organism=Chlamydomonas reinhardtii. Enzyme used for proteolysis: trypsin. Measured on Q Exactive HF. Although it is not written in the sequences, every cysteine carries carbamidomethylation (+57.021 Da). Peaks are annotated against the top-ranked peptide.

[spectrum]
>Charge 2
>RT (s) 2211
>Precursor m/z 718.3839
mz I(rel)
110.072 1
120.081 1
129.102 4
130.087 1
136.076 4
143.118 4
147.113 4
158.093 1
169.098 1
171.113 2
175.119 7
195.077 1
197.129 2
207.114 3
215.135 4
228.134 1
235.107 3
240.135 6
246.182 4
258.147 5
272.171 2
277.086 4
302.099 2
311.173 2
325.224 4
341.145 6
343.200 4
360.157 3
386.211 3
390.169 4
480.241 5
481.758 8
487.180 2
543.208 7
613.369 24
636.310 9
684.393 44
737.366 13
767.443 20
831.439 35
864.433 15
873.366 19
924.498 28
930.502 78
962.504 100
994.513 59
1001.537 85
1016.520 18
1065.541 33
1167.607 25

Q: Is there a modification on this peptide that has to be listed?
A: Yes. On the peptide: oxidation on M7.

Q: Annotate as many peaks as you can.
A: y1 at 175.119, y5 at 613.369, y6 at 684.393, y7 at 831.439, y8 at 994.513, y9 at 1065.541, b3 at 258.147, y1-NH3 at 158.093, y7-CH4SO at 767.443, y8-CH4SO at 930.502, y9-CH4SO at 1001.537, b3-H2O at 240.135, a2 at 129.102, int(GTLA) at 343.200, imm. Y at 136.076

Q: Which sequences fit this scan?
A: VGTLAYM[+15.9949]APEVIR (confidence 99%)

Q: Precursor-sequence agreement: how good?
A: Since the calculated m/z is 718.3843, the error works out to -0.6 ppm.

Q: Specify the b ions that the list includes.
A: b3.

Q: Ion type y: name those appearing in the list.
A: y1, y5, y6, y7, y8 and y9.